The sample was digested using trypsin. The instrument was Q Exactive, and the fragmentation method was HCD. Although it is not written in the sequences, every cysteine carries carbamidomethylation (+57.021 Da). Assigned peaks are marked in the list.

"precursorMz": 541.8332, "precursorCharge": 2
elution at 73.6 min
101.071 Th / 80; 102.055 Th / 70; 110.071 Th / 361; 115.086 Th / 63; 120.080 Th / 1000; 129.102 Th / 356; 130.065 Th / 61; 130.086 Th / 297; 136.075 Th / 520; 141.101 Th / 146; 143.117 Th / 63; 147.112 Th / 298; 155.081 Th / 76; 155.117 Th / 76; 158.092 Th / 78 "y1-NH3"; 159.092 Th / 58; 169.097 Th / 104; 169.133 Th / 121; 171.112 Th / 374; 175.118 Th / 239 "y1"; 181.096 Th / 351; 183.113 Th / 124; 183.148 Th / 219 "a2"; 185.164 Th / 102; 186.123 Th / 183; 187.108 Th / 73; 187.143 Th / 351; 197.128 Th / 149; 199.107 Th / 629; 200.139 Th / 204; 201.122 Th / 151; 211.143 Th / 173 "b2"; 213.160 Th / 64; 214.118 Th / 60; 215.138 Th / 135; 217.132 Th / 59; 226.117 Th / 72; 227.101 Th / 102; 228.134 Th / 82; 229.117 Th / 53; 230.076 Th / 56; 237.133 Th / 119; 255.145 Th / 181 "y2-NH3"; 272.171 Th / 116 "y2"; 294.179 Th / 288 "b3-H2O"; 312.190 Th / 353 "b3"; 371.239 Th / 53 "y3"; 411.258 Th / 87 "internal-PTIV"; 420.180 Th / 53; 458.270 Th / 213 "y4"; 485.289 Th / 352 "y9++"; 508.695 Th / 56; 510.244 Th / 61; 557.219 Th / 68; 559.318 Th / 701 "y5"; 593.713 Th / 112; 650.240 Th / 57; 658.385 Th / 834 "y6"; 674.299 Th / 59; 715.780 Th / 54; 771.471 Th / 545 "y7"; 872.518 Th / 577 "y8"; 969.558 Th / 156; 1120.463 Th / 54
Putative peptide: IPTIVTSVPR
Confidence: 99%
Modified residues: none | Monoisotopic mass: 1081.6495 Da | Precursor error: +2.1 ppm | Matched intensity: 39% | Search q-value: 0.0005 | Neutral mass: 1081.652 Da | Order taken from the database: none